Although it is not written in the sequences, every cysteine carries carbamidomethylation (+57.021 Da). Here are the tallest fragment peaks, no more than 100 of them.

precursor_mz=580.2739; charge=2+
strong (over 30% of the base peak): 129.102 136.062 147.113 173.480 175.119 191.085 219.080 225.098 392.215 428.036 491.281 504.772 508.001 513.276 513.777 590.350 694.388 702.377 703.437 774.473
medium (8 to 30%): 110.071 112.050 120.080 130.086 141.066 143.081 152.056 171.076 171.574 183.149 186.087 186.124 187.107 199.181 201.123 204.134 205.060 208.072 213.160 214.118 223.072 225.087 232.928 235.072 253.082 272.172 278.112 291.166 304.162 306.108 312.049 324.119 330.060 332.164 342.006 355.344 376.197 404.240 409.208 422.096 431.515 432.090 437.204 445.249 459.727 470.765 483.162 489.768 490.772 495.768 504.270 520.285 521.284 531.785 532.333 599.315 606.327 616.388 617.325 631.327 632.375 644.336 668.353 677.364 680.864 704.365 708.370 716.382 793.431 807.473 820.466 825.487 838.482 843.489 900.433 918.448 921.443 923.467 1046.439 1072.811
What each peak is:
ion	m/z
y1	147.113
y2	204.134
y3	291.166
y4	392.215
y5	491.281
y6	590.350
y7	703.437
y8	774.473
b2	219.080
y1-H2O	129.102
y1-NH3	130.086
y2-H2O	186.124
y2-NH3	187.107
y9-H3PO4	843.489
y9-H2O	923.467
a2	191.085
Putative peptide: MSS[+79.9663]AIVVTSGK
Conf.: likely
Other contenders: MS[+79.9663]SAIVVTSGK (long shot)
Neutral mass: 1158.533 Da

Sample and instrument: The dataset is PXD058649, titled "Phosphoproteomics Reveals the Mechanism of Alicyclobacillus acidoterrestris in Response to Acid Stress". Species sampled: Alicyclobacillus acidoterrestris. Recorded for this sample: material: cells; medium: AAM medium. Enzyme used for proteolysis: trypsin. Instrument and fragmentation method: Q Exactive HF, HCD.